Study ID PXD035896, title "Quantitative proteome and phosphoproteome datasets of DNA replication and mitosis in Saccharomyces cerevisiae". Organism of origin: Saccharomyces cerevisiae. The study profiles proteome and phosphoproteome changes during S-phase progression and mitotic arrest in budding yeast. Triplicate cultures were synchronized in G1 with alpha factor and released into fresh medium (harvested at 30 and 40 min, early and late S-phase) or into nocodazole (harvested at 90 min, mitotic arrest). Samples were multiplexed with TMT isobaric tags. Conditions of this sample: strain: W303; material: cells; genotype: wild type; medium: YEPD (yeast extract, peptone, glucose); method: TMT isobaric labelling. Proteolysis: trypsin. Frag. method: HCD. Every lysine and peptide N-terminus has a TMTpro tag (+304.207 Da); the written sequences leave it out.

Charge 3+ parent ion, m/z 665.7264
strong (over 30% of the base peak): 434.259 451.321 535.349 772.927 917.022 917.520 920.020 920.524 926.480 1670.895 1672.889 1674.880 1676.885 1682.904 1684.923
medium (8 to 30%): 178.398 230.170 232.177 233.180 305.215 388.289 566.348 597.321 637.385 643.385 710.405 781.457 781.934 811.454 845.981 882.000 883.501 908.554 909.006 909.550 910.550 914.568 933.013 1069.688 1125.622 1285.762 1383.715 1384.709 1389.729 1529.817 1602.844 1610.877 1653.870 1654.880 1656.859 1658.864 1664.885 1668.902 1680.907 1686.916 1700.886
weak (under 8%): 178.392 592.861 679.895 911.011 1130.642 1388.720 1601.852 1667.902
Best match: EYITDKADK
Confidence: very strong, 99%
Next best: n/a
Mods: only the fixed ones
Chemical formula: C71[13C]21H150N14[15N]6O27
Error: +3.4 ppm
Backbone bonds with an ion: 8 of 8
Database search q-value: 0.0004
Protein: 12 kDa heat shock protein (HSP12, P22943)
Residues: 31-39
Assigned peaks: 305.215 (intact tag), 434.259 (b1), 451.321 (y1), 535.349 (y4^2), 566.348 (y2), 592.861 (y5^2), 597.321 (b2), 637.385 (y3), 643.385 (y6^2), 679.895 (b6^2), 710.405 (b3), 772.927 (b8^2), 781.457 (y8^2), 811.454 (b4), 926.480 (b5), 1069.688 (y4), 1285.762 (y6)